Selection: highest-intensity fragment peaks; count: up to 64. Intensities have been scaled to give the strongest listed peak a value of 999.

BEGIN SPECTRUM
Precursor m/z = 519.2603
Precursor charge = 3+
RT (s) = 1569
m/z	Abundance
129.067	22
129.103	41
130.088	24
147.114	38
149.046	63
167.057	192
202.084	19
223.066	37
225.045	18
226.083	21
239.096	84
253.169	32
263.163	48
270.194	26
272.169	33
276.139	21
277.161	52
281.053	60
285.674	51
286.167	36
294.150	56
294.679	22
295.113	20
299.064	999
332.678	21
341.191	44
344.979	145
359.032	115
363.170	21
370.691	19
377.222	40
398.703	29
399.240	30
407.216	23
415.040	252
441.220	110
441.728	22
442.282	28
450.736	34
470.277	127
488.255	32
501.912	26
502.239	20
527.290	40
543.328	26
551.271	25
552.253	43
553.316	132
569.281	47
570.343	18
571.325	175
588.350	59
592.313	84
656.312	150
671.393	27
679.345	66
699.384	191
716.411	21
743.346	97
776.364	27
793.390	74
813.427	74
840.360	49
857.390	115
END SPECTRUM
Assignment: LREATQNSSQFM[Oxidation]K, 99%
Chemical formula: C64H106N20O23S | Theoretical neutral mass: 1554.7460 Da | Intensity explained: 47% | Bond coverage: 11 of 12 | From protein: TAF6-like RNA polymerase II p300/CBP-associated factor-associated factor 65 kDa subunit 6L (TAF6L, Q9Y6J9) | Location: 44-56 | Protein's organism: Homo sapiens | Residues the ladder does not order: L1-R2
Fragment assignments: 147.114 y1 +K | 294.150 y2 +M[Oxidation] | 441.220 y3 +F | 569.281 y4 +Q | 656.312 y5 +S | 743.346 y6 +S | 857.390 y7 +N | 270.194 b2 +LR | 399.240 b3 +E | 470.277 b4 +A | 571.325 b5 +T | 286.167 b5++ | 699.384 b6 +Q | 813.427 b7 +N | 407.216 b7++ | 450.736 b8++ +S | 129.103 y1-H2O | 130.088 y1-NH3 | 276.139 y2-H2O | 377.222 y3-CH4SO | 551.271 y4-H2O | 552.253 y4-NH3 | 592.313 y5-CH4SO | 679.345 y6-CH4SO | 363.170 y6-H2O++ | 793.390 y7-CH4SO | 840.360 y7-NH3 | 253.169 b2-NH3 | 553.316 b5-H2O | 277.161 b5-H2O++ | 341.191 b6-H2O++ | 398.703 b7-NH3++ | 441.728 b8-H2O++ | 442.282 a4 | 543.328 a5 | 671.393 a6

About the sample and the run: Derived from Homo sapiens. Proteolysis was carried out with trypsin. Peptides were fragmented with HCD.